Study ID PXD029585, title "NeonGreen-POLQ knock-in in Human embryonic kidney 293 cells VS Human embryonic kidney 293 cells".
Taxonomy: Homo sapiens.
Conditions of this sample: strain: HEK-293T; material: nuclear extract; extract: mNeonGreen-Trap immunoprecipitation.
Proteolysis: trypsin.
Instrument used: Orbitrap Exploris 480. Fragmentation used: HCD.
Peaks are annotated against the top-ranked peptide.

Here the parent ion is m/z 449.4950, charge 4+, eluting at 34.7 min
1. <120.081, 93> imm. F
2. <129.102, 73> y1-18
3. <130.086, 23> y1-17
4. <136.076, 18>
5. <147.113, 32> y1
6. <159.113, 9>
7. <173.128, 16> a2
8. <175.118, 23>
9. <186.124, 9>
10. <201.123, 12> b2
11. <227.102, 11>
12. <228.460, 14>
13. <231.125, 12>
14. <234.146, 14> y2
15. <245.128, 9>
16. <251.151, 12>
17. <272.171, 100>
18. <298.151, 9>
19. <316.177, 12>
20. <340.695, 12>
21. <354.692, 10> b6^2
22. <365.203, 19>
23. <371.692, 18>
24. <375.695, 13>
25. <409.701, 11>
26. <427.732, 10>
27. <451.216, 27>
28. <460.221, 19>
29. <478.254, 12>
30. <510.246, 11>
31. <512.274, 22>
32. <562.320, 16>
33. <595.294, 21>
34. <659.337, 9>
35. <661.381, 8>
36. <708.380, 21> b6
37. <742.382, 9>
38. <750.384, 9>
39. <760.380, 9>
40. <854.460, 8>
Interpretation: LSVRDHIFSQQHISK - high, 90%
Cleavages seen: 4 of 14
Source protein: Zinc finger homeobox protein 3 (ZFHX3, Q15911)
Residues: 3037-3051
Precursor neutral mass: 1793.951 Da
Residues whose order the peaks leave open: L1-S2, V3-H6, I7-I13